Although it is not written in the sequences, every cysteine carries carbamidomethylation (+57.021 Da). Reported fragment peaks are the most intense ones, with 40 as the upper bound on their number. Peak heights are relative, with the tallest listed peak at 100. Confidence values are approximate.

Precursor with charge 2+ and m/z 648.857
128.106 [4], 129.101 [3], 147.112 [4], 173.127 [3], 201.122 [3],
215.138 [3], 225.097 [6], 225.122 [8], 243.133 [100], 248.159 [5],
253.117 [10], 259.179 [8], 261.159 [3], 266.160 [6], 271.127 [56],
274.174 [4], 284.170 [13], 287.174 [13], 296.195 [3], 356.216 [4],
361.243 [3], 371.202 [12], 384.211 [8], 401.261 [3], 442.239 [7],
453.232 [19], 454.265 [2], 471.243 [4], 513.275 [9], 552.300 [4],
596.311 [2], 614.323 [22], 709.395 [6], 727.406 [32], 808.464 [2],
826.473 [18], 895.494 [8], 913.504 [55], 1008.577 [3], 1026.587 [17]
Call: [Acetyl]-DLLSVLTAASHK [fairly confident, 85%]; else other [doubtful, 15%]
Modifications: acetylation on the N-terminus
Elemental formula: C57H97N15O19
Theoretical neutral mass: 1295.7085 Da
Taxon: Flavobacterium johnsoniae
Peak annotations: 243.133 = a2, 271.127 = b2, 913.504 = y9, 727.406 = y7, 614.323 = y6, 453.232 = b4-H2O, 826.473 = y8, 1026.587 = y10, 284.170 = y2, 371.202 = y3, 253.117 = b2-H2O, 513.275 = y5, 384.211 = b3, 895.494 = y9-H2O, 442.239 = y4, 225.097 = int SH, 266.160 = y2-H2O, 709.395 = y7-H2O, 147.112 = y1, 552.300 = b5-H2O, 471.243 = b4, 356.216 = a3, 201.122 = int LS, 129.101 = y1-H2O, 173.127 = int LS-CO, 1008.577 = y10-H2O, 215.138 = int LT, 596.311 = y6-H2O, 808.464 = y8-H2O

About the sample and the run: In terms of species, the sample is from Flavobacterium johnsoniae UW101. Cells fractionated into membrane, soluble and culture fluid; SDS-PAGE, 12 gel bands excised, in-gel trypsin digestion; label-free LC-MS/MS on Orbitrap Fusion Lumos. Conditions of this sample: strain: UW101; material: soluble fraction; extract: SDS-PAGE gel bands, trypsin digest. Proteins were cut into peptides with trypsin. Instrument of acquisition: Orbitrap Fusion Lumos.